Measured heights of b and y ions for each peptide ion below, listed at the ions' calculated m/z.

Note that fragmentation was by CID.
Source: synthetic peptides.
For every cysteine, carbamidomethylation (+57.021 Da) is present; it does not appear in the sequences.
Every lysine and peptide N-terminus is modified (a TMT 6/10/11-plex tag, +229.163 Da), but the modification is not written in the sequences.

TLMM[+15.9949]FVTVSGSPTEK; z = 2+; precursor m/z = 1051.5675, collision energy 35
331.218 [50] <b1>, 376.276 [180] <y1>
444.302 [150] <b2>, 505.318 [60] <y2>
575.342 [240] <b3>, 606.366 [20] <y3>
703.419 [500] <y4>, 722.378 [100] <b4>
790.451 [150] <y5>, 829.920 [30] <y13++>
847.472 [410] <y6>, 869.446 [160] <b5>
886.462 [10] <y14++>, 934.504 [1000] <y7>
968.515 [320] <b6>, 1033.573 [280] <y8>
1069.562 [140] <b7>, 1134.620 [640] <y9>
1168.631 [180] <b8>, 1233.689 [250] <y10>
1255.663 [120] <b9>, 1312.684 [20] <b10>
1380.757 [180] <y11>, 1399.716 [120] <b11>
1527.793 [50] <y12>, 1658.833 [30] <y13>
1726.859 [50] <b14>, 1771.917 [20] <y14>

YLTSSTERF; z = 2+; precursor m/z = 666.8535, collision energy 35
322.187 [160] <y2>, 393.234 [220] <b1>
414.198 [10] <y7++>, 451.230 [30] <y3>
470.740 [20] <y8++>, 506.318 [180] <b2>
552.278 [40] <y4>, 584.314 [1000] <b8++>
607.365 [240] <b3>, 639.310 [80] <y5>
694.397 [130] <b4>, 726.342 [140] <y6>
781.429 [100] <b5>, 827.389 [210] <y7>
882.477 [110] <b6>, 940.473 [270] <y8>
1011.520 [340] <b7>

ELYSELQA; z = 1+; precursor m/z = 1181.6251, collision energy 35
359.213 [50] <b1>, 472.297 [120] <b2>
635.360 [240] <b3>, 722.392 [170] <b4>
823.420 [100] <y7>, 851.435 [770] <b5>
964.519 [860] <b6>, 1092.578 [1000] <b7>